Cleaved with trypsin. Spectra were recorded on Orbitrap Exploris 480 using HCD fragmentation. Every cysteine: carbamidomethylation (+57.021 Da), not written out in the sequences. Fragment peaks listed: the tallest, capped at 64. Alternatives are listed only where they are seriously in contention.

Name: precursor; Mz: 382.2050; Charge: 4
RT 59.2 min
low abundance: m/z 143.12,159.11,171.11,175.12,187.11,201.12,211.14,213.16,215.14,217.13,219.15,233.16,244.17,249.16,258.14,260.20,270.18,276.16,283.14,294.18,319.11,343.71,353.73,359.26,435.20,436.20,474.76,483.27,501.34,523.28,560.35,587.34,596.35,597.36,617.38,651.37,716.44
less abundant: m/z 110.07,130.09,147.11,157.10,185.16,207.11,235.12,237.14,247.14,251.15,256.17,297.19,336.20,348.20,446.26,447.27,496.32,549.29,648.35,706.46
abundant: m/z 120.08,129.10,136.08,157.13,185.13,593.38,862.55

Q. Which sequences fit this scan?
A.
1) VFYAPFDVHFRK	0.99

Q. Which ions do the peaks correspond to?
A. 110.07 [imm(H)]; 120.08 [imm(F)]; 129.10 [y1-H2O]; 130.09 [y1-NH3]; 136.08 [imm(Y)]; 147.11 [y1]; 217.13 [y3-NH3++]; 219.15 [a2]; 247.14 [b2]; 294.18 [y4++]; 343.71 [y5++]; 474.76 [y7++]; 523.28 [y8++]; 587.34 [y4]

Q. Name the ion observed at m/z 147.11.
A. m/z 147.11 is labelled y1, which refers to the last residue (K), charge 1+.